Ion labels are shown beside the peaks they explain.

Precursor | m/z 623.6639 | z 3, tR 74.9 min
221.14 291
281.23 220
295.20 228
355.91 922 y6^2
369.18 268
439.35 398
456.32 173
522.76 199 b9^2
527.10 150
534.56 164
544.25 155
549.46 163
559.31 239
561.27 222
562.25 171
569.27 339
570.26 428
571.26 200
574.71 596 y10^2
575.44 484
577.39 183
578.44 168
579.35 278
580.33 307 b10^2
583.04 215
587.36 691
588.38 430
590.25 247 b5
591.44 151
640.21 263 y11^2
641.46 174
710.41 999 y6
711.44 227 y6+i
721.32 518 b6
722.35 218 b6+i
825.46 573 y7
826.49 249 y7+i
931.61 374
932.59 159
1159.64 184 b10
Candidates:
1) FEEALMPLLDPPLEVR (prob. 0.90)
Mods: none
Elemental formula: C86H137N19O25S
Cleavages seen: 4 of 15
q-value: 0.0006
Protein's organism: Pseudomonas putida
Neutral mass: 1867.970 Da

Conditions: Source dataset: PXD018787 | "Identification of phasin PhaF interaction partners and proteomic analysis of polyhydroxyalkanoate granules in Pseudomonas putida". Origin (species): Pseudomonas putida KT2440. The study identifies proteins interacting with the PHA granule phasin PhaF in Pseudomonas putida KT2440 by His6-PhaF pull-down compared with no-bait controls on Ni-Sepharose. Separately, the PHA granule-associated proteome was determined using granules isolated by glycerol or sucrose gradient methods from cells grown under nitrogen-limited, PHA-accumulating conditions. Sample conditions: strain: KT2440; material: soluble cell lysate, Ni-Sepharose eluate; treatment: His6-PhaF bait pull-down; medium: M63 nitrogen-limited minimal medium with 15 mM sodium octanoate; time: 24 hours; extract: Ni-Sepharose affinity elution. Protein cleavage by trypsin. Instrument: LTQ Orbitrap Velos; fragmentation: CID. MS2 resolution: low (0.5 m/z tolerance).